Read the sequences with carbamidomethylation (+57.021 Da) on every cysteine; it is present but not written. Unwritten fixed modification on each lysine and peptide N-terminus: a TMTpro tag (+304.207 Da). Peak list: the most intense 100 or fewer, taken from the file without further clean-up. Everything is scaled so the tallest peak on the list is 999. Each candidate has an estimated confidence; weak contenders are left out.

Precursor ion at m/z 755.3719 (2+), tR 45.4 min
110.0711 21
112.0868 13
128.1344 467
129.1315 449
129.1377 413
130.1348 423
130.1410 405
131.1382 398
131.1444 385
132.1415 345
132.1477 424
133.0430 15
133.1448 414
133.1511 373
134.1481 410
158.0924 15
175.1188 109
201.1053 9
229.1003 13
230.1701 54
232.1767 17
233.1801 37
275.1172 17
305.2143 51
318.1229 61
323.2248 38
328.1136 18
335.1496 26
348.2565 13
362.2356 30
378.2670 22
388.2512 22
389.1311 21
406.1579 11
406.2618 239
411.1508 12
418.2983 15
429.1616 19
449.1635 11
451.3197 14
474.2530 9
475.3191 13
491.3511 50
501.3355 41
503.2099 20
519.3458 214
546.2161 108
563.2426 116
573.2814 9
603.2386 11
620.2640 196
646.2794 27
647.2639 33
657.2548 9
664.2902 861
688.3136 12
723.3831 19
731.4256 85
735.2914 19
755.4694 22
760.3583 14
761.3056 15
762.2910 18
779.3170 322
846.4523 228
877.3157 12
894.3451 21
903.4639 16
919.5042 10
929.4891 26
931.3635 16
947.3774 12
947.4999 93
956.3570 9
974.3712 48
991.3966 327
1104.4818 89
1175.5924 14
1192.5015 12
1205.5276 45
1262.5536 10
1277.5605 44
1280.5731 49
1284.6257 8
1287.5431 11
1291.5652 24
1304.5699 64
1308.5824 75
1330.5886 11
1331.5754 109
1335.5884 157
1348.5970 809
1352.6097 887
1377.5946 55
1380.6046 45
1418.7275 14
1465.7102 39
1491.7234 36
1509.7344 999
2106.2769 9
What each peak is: y1 +R (175.12), y2 +C (335.15), y4 +PM (563.24), y5 +T (664.29), y6 +D (779.32), y7 +D (894.35), y8 +P (991.40), y9 +I (1104.48), b1 +T (406.26), b2 +I (519.35), b4 +PD (731.43), b5 +D (846.45), b6 +T (947.50), b8 +PM (1175.59), y1-NH3 (158.09), y2-NH3 (318.12), y3-NH3 (449.16), y4-NH3 (546.22), y5-H2O (646.28), y5-NH3 (647.26), y6-H2O (761.31), y6-NH3 (762.29), y7-NH3 (877.32), y8-NH3 (974.37), b2-H2O (501.34), b6-H2O (929.49), a1 (378.27), a2 (491.35), a6 (919.50), precursor (1509.73), internal-PM-CO (201.11), internal-PM (229.10), internal-PDD (328.11), internal-PMC (389.13), internal-PDDT (429.16), internal-PDDTPM (657.25), immonium R-NH3 (112.09), immonium C(cam) (133.04), cleaved tag (305.21), tag reporter (128.13), tag reporter (129.13), tag reporter (129.14), tag reporter (130.13), tag reporter (130.14), tag reporter (131.14), tag reporter (131.14), tag reporter (132.14), tag reporter (132.15), tag reporter (133.14), tag reporter (133.15), tag reporter (134.15)
Sequence: TIPDDTPMCR
Probability correct: 99%
Modified residues: only the fixed ones; Formula: C56[13C]7H105N15[15N]2O21S2; Mass error: +0.3 ppm; Explained intensity: 74%

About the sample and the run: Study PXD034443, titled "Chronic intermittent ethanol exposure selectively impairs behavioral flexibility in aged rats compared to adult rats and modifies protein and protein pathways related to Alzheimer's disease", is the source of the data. The biological source of the sample is Rattus norvegicus. Conditions of this sample: material: hippocampus; time: aged (70 weeks old at start); tmt mix: ethanol gavage and water gavage rats; fraction: 15. Digestion was done with trypsin. The instrument was Q Exactive HF.